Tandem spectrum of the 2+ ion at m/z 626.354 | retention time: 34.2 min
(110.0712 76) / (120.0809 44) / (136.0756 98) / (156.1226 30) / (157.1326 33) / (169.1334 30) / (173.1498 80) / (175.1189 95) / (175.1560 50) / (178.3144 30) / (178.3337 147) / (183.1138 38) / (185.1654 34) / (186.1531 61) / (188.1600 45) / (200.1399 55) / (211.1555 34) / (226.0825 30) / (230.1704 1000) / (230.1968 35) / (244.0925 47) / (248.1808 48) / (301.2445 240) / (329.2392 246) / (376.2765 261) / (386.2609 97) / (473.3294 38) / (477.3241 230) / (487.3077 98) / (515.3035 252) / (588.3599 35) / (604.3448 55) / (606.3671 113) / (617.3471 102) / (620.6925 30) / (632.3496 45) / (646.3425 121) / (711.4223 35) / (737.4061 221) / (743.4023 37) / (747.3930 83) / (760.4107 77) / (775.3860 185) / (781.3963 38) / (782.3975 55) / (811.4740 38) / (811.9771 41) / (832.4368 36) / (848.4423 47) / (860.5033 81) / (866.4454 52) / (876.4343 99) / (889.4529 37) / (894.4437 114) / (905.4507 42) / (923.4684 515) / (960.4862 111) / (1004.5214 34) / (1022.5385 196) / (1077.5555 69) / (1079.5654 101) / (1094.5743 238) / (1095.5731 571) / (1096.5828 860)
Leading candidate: [TMT6plex]-VGEMETK[TMT6plex]
Estimated confidence: 0.99
Modified residues: a TMT 6/10/11-plex tag on the N-terminus and a TMT 6/10/11-plex tag on K7
Explained intensity: 49%
Backbone bonds with an ion: 6 of 6
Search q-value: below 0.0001
Taxon: Homo sapiens
Measured neutral mass: 1250.693 Da
Fragment ions: 230.1704 whole tag | 301.2445 a1 | 329.2392 b1 | 376.2765 y1 | 386.2609 b2 | 477.3241 y2 | 487.3077 a3 | 515.3035 b3 | 588.3599 y3-18 | 606.3671 y3 | 617.3471 parent-18^2+ | 646.3425 b4 | 737.4061 y4 | 747.3930 a5 | 775.3860 b5 | 848.4423 y5-18 | 866.4454 y5 | 876.4343 b6 | 923.4684 y6

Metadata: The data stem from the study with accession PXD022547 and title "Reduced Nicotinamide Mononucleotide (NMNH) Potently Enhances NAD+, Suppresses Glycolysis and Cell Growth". The material is from Homo sapiens. Conditions of this sample: material: cultured cells. Digestion enzyme: trypsin. Precursors were fragmented using HCD; instrument: Orbitrap Fusion Lumos.